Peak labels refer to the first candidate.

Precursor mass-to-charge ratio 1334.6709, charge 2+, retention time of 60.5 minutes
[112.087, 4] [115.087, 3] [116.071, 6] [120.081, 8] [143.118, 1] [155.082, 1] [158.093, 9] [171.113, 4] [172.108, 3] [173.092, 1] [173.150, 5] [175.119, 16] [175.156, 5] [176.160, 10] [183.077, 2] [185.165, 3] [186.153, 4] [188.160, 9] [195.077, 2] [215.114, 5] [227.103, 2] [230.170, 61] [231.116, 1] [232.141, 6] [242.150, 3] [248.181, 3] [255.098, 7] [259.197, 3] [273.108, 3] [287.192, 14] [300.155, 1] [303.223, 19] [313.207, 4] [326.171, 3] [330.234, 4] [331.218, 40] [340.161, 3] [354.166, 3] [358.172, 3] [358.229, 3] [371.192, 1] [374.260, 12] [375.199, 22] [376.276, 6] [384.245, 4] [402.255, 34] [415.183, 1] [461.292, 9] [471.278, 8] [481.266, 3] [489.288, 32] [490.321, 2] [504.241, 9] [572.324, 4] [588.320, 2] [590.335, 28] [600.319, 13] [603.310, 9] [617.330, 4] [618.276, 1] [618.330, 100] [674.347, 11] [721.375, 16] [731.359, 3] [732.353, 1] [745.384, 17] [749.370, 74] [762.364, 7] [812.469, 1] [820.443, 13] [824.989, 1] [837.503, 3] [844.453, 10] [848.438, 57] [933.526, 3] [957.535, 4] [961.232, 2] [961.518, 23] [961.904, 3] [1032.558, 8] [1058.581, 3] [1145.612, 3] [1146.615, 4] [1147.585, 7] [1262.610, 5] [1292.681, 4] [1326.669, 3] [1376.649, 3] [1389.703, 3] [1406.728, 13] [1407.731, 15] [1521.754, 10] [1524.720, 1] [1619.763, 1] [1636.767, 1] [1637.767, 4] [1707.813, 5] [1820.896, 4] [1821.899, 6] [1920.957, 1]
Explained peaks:
y1 +R	175.119
y2 +G	232.141
y3 +E[+14.0157]	375.199
y4 +E	504.241
y5 +V	603.310
y6 +A	674.347
y7 +A	745.384
y8 +V	844.453
y9 +I	957.535
y10 +T	1058.581
y11 +S	1145.612
y12 +F	1292.681
y13 +N	1406.728
y14 +D	1521.754
y15 +D	1636.767
y16 +A	1707.813
y17 +L	1820.896
b1 +[+229.1629]-T	331.218
b2 +A	402.255
b3 +S	489.288
b4 +E	618.330
b5 +M	749.370
b6 +V	848.438
b7 +L	961.518
b8 +A	1032.558
b9 +D	1147.585
b10 +D	1262.610
b11 +N	1376.649
y1-NH3	158.093
y2-NH3	215.114
y3-NH3	358.172
y13-NH3	1389.703
y15-NH3	1619.763
b2-H2O	384.245
b3-H2O	471.278
b4-H2O	600.319
b5-H2O	731.359
a1	303.223
a2	374.260
a3	461.292
a4	590.335
a5	721.375
a6	820.443
a7	933.526
int(VA-CO)	143.118
int(VA)	171.113
int(MV)	231.116
int(VAA)	242.150
int(EE[+14.0157]-H2O)	255.098
int(EE[+14.0157])	273.108
int(LAD)	300.155
int(AAVE)	371.192
int(LADD)	415.183
imm(R-NH3)	112.087
imm(F)	120.081
cleaved tag	230.170
y11 M+1	1146.615
y13 M+1	1407.731
y17 M+1	1821.899
Call: [+229.1629]-TASEMVLADDNFSTIVAAVEE[+14.0157]GR
P(correct): 90%
Mods: a TMT 6/10/11-plex tag on the N-terminus and methylation on E21
Molecular formula: C111[13C]4H187N28[15N]O41S
Matched intensity: 85%
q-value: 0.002
Measured neutral mass: 2667.327 Da
Order not fixed by the main ion series: none

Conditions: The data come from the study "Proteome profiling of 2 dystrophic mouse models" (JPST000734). Sample origin: Mus musculus. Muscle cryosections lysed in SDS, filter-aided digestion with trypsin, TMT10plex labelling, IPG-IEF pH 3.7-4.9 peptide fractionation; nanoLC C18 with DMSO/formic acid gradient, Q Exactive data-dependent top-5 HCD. Experimental condition: strain: C57BL/6 background; material: tibialis anterior muscle; health: mixed: healthy and Duchenne muscular dystrophy models; multiplexed genotypes: wild type, mdx, mdx52 (3 mice each); fraction: IEF fraction 10. Proteolysis: trypsin. Peptides were fragmented with HCD and the spectra were recorded on Q Exactive.